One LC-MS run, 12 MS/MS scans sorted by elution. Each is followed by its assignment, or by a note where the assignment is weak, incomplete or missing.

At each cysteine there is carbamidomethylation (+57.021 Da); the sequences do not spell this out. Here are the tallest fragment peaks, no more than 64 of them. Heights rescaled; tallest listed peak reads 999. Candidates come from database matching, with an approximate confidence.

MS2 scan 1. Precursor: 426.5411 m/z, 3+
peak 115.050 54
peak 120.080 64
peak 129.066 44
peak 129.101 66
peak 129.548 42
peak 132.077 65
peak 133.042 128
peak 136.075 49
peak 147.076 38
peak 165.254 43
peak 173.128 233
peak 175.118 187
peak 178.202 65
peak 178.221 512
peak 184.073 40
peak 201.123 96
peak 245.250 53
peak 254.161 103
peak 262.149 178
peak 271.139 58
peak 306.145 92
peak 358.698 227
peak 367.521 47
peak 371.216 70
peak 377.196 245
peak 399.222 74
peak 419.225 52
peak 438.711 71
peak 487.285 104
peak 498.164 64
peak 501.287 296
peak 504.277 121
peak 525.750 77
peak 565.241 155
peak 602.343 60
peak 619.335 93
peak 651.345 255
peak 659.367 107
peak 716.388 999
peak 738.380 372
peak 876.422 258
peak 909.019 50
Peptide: ISSNCPK[+114.0429]AMR
Confidence: confident, 99%
Alternative assignments: none in contention
Backbone bonds with an ion: 6 of 9
Organism: Homo sapiens
Measured neutral mass: 1276.601 Da
Peaks accounted for:
* 133.042 = imm C(cam)
* 173.128 = a2
* 175.118 = y1
* 201.123 = b2
* 358.698 = y5^2+
* 377.196 = y3
* 438.711 = y6^2+
* 619.335 = y4
* 716.388 = y5
* 876.422 = y6

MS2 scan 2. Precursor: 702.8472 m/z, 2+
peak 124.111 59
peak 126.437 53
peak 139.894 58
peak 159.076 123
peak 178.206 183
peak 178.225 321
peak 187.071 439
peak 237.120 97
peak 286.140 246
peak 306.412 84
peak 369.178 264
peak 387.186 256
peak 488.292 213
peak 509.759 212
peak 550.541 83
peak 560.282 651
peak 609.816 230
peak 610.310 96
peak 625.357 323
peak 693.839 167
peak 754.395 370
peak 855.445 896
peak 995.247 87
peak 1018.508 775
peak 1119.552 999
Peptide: DAVTYTEHAK[+114.0429]R
Confidence: confident, 99%
Alternative assignments: none in contention
Backbone bonds with an ion: 7 of 10
Organism: Homo sapiens
Measured neutral mass: 1403.680 Da
Peaks accounted for:
* 159.076 = a2
* 187.071 = b2
* 286.140 = b3
* 369.178 = b4-H2O
* 387.186 = b4
* 488.292 = y3
* 509.759 = y7^2+
* 560.282 = y8^2+
* 609.816 = y9^2+
* 625.357 = y4
* 693.839 = p-H2O^2+
* 754.395 = y5
* 855.445 = y6
* 1018.508 = y7
* 1119.552 = y8

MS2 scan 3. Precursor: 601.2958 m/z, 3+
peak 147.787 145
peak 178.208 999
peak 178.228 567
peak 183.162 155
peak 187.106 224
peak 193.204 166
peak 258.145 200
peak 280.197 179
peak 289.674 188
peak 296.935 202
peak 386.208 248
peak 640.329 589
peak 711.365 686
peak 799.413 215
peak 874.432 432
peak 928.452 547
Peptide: KGK[+114.0429]ADGGAEYATYQTK
Confidence: tentative, 55%
Alternative assignments: K[+114.0429]GKADGGAEYATYQTK (doubtful, 35%)
Measured neutral mass: 1800.866 Da
Peaks accounted for for the first candidate:
* 640.329 = y5
* 711.365 = y6
* 799.413 = b8
* 874.432 = y7
* 928.452 = b9

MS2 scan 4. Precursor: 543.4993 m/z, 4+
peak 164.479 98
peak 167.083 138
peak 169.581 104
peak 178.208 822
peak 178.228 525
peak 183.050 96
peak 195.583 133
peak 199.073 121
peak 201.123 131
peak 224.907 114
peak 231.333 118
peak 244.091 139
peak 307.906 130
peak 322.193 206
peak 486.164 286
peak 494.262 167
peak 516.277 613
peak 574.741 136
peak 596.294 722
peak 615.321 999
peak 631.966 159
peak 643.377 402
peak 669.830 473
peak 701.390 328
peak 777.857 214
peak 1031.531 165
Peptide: EMQDLSEFCSDKPK[+114.0429]SGAK
Confidence: leaning, 75%
Alternative assignments: EMQDLSEFCSDKPKSGAK[+114.0429] (doubtful, 10%); EMQDLSEFCSDK[+114.0429]PKSGAK (doubtful, 5%)
Organism: Homo sapiens
Measured neutral mass: 2169.968 Da
Peaks accounted for for the first candidate:
* 201.123 = y2-NH3
* 486.164 = b4-H2O
* 516.277 = y9^2+
* 596.294 = y10^2+
* 669.830 = y11^2+
* 701.390 = y6
* 777.857 = y13^2+
* 1031.531 = y9

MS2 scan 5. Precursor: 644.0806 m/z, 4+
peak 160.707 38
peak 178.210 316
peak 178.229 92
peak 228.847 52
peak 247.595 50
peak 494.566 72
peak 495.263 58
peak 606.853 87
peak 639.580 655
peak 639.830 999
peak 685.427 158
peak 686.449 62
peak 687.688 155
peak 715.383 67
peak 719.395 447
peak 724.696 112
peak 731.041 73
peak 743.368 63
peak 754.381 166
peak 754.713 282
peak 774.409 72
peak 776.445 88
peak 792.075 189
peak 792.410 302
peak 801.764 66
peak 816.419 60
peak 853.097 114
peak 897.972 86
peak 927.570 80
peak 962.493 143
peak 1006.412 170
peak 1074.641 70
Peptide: QALAEHEDELPEHFK[+114.0429]PSQLIK
Confidence: fairly confident, 90%
Alternative assignments: none in contention
Backbone bonds with an ion: 9 of 20
Organism: Homo sapiens
Measured neutral mass: 2572.293 Da
Peaks accounted for:
* 495.263 = b5-H2O
* 639.580 = p-H2O^4+
* 639.830 = p-NH3^4+
* 685.427 = y6
* 687.688 = y16^3+
* 719.395 = y11^2+
* 754.381 = y18^3+
* 754.713 = y18^3+ 13C
* 792.075 = y19^3+
* 792.410 = y19^3+ 13C
* 897.972 = y14^2+
* 927.570 = y7
* 962.493 = y15^2+
* 1006.412 = b9-NH3
* 1074.641 = y8

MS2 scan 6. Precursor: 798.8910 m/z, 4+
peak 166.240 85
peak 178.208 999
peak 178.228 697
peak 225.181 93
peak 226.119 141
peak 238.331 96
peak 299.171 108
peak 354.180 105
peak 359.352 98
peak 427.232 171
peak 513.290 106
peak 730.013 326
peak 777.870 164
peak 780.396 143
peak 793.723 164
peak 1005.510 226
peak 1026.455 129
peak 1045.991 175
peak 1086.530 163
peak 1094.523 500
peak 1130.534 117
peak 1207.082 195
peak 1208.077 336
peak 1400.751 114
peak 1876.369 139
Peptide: IGQQPQQPGAPPQQDYTKAWEEYYK[+114.0429]K
Confidence: tentative, 40%
Alternative assignments: IGQQPQQPGAPPQQDYTK[+114.0429]AWEEYYKK (doubtful, 15%)
Measured neutral mass: 3191.535 Da
Peaks accounted for for the first candidate:
* 226.119 = int. PGA
* 299.171 = b3
* 354.180 = int. QQP
* 427.232 = b4
* 730.013 = y16^3+
* 780.396 = b7
* 1005.510 = b10
* 1045.991 = y15^2+
* 1094.523 = y16^2+
* 1207.082 = y19^2+

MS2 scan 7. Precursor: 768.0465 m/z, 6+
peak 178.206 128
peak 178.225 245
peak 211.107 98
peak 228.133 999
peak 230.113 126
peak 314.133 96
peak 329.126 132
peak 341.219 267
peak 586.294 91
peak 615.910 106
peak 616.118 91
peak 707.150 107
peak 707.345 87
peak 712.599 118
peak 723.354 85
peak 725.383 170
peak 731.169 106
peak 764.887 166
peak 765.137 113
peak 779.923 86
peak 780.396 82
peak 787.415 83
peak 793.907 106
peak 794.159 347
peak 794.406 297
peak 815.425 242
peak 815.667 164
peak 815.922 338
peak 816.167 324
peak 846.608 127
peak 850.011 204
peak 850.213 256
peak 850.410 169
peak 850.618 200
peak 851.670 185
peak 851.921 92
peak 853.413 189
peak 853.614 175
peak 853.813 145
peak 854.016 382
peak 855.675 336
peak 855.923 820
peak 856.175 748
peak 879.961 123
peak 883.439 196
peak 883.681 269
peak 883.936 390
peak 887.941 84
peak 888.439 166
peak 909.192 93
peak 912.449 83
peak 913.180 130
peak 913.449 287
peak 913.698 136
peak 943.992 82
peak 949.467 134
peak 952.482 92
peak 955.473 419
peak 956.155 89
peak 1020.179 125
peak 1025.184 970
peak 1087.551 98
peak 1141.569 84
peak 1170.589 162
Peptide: LNIPDTATETQCSVPIQCTDKTDKQEALFKPQAK[+114.0429]DDINR
Confidence: fairly confident, 85%
Alternative assignments: LNIPDTATETQCSVPIQCTDKTDKQEALFK[+114.0429]PQAKDDINR (doubtful, 5%)
Backbone bonds with an ion: 10 of 38
Organism: Homo sapiens
Measured neutral mass: 4602.235 Da
Peaks accounted for for the first candidate:
* 211.107 = b2-NH3
* 228.133 = b2
* 314.133 = int. PDT
* 341.219 = b3
* 725.383 = b7
* 779.923 = y12^2+
* 879.961 = y14^2+
* 912.449 = y22^3+
* 943.992 = y15^2+
* 955.473 = b9
* 1025.184 = y25^3+
* 1170.589 = y9

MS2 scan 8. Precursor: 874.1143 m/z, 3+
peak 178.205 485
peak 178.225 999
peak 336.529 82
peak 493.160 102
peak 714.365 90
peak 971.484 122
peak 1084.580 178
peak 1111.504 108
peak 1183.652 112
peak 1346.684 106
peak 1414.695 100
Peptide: DK[+114.0429]NSVNFKNIYVLQELDNPGAK
Confidence: doubtful, 30%
Alternative assignments: DKNSVNFK[+114.0429]NIYVLQELDNPGAK (doubtful, 30%)
Measured neutral mass: 2619.321 Da
Peaks accounted for for the first candidate:
* 714.365 = y7
* 971.484 = y9
* 1084.580 = y10
* 1183.652 = y11
* 1346.684 = y12

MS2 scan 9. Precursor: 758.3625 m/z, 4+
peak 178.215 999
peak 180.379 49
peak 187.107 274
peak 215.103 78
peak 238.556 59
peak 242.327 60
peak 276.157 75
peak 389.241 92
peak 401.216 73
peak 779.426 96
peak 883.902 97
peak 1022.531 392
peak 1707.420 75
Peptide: DVYKEHFQDDVFNEK[+114.0429]GWNYILEK
Confidence: tentative, 60%
Alternative assignments: DVYK[+114.0429]EHFQDDVFNEKGWNYILEK (doubtful, 30%)
Organism: Homo sapiens
Measured neutral mass: 3029.421 Da
Peaks accounted for for the first candidate:
* 187.107 = a2
* 215.103 = b2
* 276.157 = y2
* 389.241 = y3
* 779.426 = y6
* 883.902 = b14^2+
* 1022.531 = y8

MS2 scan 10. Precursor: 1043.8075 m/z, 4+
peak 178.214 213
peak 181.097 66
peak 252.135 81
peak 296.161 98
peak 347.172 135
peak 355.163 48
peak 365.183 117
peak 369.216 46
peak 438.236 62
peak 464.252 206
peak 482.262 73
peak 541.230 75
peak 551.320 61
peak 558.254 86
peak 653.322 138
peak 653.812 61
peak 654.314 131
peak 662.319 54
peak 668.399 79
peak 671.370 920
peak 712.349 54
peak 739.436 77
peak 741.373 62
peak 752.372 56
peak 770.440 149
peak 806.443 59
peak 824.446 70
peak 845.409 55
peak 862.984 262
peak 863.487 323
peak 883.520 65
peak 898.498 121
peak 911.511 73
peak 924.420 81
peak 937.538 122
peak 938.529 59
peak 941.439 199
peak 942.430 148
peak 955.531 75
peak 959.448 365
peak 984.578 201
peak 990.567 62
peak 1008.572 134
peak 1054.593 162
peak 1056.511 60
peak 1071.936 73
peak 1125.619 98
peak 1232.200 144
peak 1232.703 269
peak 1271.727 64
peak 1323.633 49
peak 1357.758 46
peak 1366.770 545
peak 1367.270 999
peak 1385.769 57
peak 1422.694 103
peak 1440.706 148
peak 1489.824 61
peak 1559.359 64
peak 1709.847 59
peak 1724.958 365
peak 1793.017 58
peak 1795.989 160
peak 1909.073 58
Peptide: QETAQISSNPPTSVPTAPALSSVIAPK[+114.0429]NSTVTLVPEQIGK
Confidence: fairly confident, 90%
Alternative assignments: none in contention
Backbone bonds with an ion: 15 of 39
Organism: Homo sapiens
Measured neutral mass: 4171.201 Da
Peaks accounted for:
* 296.161 = int. PPT
* 355.163 = int. PEQ
* 369.216 = int. VPTA
* 438.236 = int. PTAPA
* 482.262 = int. PPTSV
* 541.230 = b5-NH3
* 551.320 = int. PTAPAL
* 558.254 = b5
* 653.322 = b6-H2O
* 654.314 = b6-NH3
* 671.370 = y6
* 770.440 = y7
* 845.409 = b8
* 862.984 = y15^2+
* 863.487 = y15^2+ 13C
* 883.520 = y8
* 898.498 = y16^2+
* 911.511 = y26^3+
* 941.439 = b9-H2O
* 942.430 = b9-NH3
* 959.448 = b9
* 984.578 = y9
* 1056.511 = b10
* 1071.936 = y31^3+
* 1232.200 = y23^2+
* 1232.703 = y23^2+ 13C
* 1271.727 = y12
* 1323.633 = b13-H2O
* 1357.758 = y26-H2O^2+
* 1366.770 = y26^2+
* 1367.270 = y26^2+ 13C
* 1385.769 = y13
* 1422.694 = b14-H2O
* 1440.706 = b14
* 1709.847 = b17
* 1724.958 = y15
* 1795.989 = y16
* 1909.073 = y17

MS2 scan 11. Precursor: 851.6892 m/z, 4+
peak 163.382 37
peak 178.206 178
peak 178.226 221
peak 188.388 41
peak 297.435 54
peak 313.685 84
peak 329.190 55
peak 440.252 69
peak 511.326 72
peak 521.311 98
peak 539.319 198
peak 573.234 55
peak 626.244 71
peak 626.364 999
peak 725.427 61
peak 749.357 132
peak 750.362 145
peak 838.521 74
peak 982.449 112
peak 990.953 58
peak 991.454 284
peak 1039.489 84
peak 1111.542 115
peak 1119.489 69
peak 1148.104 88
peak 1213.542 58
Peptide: VGAPTIPDSCLPLGMSQEDNQLK[+114.0429]LVPVTPGR
Confidence: tentative, 60%
Alternative assignments: none in contention
Measured neutral mass: 3402.728 Da
Peaks accounted for:
* 313.685 = y6^2+
* 329.190 = y3
* 511.326 = a6
* 521.311 = b6-H2O
* 539.319 = b6
* 573.234 = int. PDSCL
* 626.364 = y6
* 725.427 = y7
* 838.521 = y8
* 1111.542 = b11

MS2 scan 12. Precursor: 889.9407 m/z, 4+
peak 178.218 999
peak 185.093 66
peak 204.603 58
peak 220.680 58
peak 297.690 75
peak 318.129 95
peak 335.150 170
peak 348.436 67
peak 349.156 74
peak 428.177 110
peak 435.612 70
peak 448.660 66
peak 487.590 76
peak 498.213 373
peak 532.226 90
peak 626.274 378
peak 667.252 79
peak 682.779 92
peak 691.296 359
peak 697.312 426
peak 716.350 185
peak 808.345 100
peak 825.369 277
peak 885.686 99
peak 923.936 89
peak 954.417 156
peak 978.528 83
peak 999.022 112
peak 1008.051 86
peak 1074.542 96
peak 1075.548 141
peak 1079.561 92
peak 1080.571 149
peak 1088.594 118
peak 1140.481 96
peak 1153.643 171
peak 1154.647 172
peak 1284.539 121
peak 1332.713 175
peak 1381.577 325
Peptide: TSEVDLAKPLVK[+114.0429]FIQQTYPSGGEEQAQYCR
Confidence: leaning, 75%
Alternative assignments: TSEVDLAK[+114.0429]PLVKFIQQTYPSGGEEQAQYCR (doubtful, 10%)
Organism: Homo sapiens
Measured neutral mass: 3555.734 Da
Peaks accounted for for the first candidate:
* 185.093 = int. PS
* 318.129 = b3
* 335.150 = y2
* 349.156 = y5^2+
* 428.177 = int. PSGGE
* 498.213 = y3
* 532.226 = b5
* 626.274 = y4
* 682.779 = y12-NH3^2+
* 691.296 = y12^2+
* 697.312 = y5
* 716.350 = b7
* 808.345 = y6-NH3
* 825.369 = y6
* 885.686 = p-NH3^4+
* 954.417 = y7
* 1088.594 = b18^2+
* 1140.481 = y9
* 1153.643 = b11
* 1154.647 = b11 13C
* 1284.539 = y11
* 1381.577 = y12

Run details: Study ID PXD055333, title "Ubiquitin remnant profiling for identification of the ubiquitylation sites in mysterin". This sample is of Homo sapiens origin. The sample: strain: HEK293T; material: cells; extract: K-ε-GG ubiquitin remnant peptide enrichment. The protease used was trypsin. Recorded with HCD fragmentation (instrument: Orbitrap Fusion Lumos).